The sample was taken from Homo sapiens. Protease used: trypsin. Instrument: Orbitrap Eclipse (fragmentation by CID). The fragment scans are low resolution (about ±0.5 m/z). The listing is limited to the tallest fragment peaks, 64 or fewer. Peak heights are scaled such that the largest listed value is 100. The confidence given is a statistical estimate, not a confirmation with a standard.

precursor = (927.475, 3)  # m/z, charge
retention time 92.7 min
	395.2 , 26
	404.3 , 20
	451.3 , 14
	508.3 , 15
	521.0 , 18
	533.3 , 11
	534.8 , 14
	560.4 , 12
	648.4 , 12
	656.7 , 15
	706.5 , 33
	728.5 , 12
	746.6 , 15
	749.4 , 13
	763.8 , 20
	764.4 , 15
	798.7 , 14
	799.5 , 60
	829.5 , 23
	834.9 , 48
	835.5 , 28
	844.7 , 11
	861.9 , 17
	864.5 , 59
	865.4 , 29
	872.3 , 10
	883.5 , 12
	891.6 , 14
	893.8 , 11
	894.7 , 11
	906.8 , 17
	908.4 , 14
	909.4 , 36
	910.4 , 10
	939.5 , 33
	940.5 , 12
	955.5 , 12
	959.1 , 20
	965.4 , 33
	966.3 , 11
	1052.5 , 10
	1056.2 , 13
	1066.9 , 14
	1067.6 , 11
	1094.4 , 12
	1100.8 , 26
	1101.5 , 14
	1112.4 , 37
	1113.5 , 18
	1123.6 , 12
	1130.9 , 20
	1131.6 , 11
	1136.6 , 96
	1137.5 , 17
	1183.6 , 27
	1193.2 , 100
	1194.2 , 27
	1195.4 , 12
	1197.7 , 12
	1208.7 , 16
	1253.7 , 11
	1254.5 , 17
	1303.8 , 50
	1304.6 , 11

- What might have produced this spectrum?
    (tmtpro)-VGVGPLQLEDVDAAFTDTDC(cam)VVR, 0.99

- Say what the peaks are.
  {"b1": 404.3, "y4": 533.3, "b3": 560.4, "y5": 648.4, "b11^2+": 706.5, "y6": 749.4, "b13^2+": 799.5, "b14^2+": 834.9, "y7": 864.5, "y7 M+1": 865.4, "b7": 955.5, "b16^2+": 959.1, "y8": 965.4, "y8 M+1": 966.3, "y9-H2O": 1094.4, "y9": 1112.4, "y9 M+1": 1113.5, "y10": 1183.6, "b9": 1197.7, "y11": 1254.5, "b22^2+": 1303.8}

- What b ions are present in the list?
  b1, b3, b7, b9, b11, b13, b14, b16 and b22.

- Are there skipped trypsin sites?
  Missed cleavages: none.

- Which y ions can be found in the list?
  y4, y5, y6, y7, y8, y9, y10 and y11.